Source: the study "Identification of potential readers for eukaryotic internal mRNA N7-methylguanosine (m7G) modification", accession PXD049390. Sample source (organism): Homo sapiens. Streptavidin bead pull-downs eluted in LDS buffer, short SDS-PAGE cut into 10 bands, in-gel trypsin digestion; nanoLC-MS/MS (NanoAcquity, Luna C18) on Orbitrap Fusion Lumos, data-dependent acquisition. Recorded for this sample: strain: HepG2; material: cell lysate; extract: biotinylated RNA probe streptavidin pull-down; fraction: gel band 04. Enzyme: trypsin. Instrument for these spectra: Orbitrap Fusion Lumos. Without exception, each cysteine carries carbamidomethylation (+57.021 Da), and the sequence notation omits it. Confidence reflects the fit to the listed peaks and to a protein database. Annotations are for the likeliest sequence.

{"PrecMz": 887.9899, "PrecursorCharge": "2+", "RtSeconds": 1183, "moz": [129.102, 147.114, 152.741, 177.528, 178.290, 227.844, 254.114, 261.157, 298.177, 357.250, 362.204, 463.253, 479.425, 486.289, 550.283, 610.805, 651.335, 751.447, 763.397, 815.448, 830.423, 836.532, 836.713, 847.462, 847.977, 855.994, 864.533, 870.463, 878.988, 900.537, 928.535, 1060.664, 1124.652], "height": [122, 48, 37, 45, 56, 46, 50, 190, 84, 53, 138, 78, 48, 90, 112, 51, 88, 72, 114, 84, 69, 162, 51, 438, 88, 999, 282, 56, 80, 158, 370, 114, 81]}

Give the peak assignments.
129.10 → y1-H2O
147.11 → y1
261.16 → y2
298.18 → int PVT
362.20 → y3
463.25 → y4
550.28 → y5
651.34 → y6
751.45 → b7-CH4SO
815.45 → b7
830.42 → y8-NH3
847.46 → y8
855.99 → precursor-CH4SO++
864.53 → b8-CH4SO
878.99 → precursor-H2O++
900.54 → a8
928.54 → b8
1124.65 → b10

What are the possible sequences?
IRM[Oxidation]GLEVIPVTSTTNK (99%)

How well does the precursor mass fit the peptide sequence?
Calculated m/z 887.9902 implies an error of -0.4 ppm.

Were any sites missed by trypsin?
Yes, 1; the enzyme did not cut after R2.

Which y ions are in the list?
y1, y2, y3, y4, y5, y6 and y8.

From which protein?
Pre-mRNA 3'-end-processing factor FIP1 (FIP1L1, Q6UN15), residues 195 to 210.